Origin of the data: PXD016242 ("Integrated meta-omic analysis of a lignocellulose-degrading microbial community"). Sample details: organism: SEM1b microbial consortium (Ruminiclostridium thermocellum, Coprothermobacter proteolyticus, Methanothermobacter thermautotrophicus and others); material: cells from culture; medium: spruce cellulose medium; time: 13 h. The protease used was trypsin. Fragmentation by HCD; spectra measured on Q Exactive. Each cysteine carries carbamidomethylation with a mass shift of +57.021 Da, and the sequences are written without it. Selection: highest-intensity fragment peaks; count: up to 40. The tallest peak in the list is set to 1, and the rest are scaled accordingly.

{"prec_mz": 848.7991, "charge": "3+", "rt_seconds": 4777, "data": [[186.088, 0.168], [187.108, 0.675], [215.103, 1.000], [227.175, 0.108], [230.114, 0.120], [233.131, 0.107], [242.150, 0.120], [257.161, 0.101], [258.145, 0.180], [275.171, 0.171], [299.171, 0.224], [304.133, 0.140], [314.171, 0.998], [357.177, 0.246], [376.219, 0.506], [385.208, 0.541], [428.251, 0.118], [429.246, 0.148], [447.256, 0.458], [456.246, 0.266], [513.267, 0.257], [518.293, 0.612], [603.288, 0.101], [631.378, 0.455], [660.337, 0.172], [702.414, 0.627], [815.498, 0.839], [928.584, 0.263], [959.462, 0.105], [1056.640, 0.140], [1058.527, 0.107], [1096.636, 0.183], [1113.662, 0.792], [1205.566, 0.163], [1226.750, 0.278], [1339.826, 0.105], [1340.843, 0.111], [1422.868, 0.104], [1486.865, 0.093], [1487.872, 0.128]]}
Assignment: N(deam)VVAAGFGGQGVM(ox)LLGQILALAATQK (near certain)
PTMs: deamidation on N1 and oxidation on M13
Molecular formula: C113H190N30O34S
Theoretical neutral mass: 2543.3781 Da
Matched intensity: 95%
Taxon: Coprothermobacter proteolyticus
Order not shown by the fragments: N1-V2, G8-G11, Q25-K26
Fragment annotation:
ion	m/z
internal-GQ	186.088
a2	187.108
b2	215.103
internal-LL	227.175
internal-TQ	230.114
internal-QI	242.150
y2-H2O	257.161
y2-NH3	258.145
y2	275.171
internal-LGQ	299.171
internal-GVM(ox)	304.133
b3	314.171
y3	376.219
b4	385.208
a5	428.251
y4-H2O	429.246
y4	447.256
b5	456.246
b6	513.267
y5	518.293
y6	631.378
b7	660.337
y7	702.414
y8	815.498
y9	928.584
b11	959.462
y10	1056.640
b12	1058.527
y11-NH3	1096.636
y11	1113.662
b13	1205.566
y12	1226.750
y13	1339.826
y14-CH4SO	1422.868
y14	1486.865
y14 13C	1487.872